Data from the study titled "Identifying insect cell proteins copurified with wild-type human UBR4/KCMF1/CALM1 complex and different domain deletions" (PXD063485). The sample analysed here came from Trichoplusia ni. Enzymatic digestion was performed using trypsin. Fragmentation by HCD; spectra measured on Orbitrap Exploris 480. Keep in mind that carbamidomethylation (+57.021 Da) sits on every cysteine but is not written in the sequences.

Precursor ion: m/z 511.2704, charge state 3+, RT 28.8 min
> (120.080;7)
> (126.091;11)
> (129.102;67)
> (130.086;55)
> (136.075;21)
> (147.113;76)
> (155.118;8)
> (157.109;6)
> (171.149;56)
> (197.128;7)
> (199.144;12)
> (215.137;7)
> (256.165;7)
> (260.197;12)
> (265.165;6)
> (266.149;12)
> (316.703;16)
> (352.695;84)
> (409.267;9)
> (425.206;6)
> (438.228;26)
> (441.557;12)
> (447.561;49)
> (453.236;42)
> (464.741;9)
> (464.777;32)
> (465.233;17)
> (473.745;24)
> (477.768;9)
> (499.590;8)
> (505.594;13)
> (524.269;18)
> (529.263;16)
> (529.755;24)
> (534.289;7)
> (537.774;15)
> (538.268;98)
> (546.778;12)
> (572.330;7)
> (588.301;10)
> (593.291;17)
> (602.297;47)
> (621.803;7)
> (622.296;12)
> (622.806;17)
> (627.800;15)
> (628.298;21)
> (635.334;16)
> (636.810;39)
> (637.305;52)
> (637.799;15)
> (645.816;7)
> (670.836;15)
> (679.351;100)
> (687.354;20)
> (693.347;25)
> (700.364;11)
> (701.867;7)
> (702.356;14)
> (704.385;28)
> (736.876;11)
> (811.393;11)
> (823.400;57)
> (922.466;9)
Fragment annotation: 679.351 [y12-H2O++], 538.268 [b9++], 352.695 [b5++], 147.113 [y1], 129.102 [y1-H2O], 130.086 [y1-NH3], 602.297 [b10++], 636.810 [b11++], 704.385 [b5], 693.347 [b12++], 529.755 [b9-NH3++], 473.745 [b8++], 136.075 [imm(Y)], 628.298 [b11-NH3++], 687.354 [b5-NH3], 465.233 [b8-NH3++], 593.291 [b10-H2O++], 529.263 [b9-H2O++], 627.800 [b11-H2O++], 505.594 [precursor-NH3+++], 260.197 [y2], 700.364 [y7], 811.393 [y8-NH3], 409.267 [b3-NH3], 464.741 [b8-H2O++], 572.330 [b4-NH3], 157.109 [b2++]
Possible identities:
1. RRIYDQGGEQS(-h2o)LK - 65%
2. RRIYDQGGE(-h2o)QSLK - 25%
3. something unlisted - 10%
Too few site-determining ions to place the modification firmly.
From protein: DnaJ homolog subfamily A member 1 (LOC113500490, A0A7E5W8U8)
Taxon: Trichoplusia ni
Precursor neutral mass: 1530.789 Da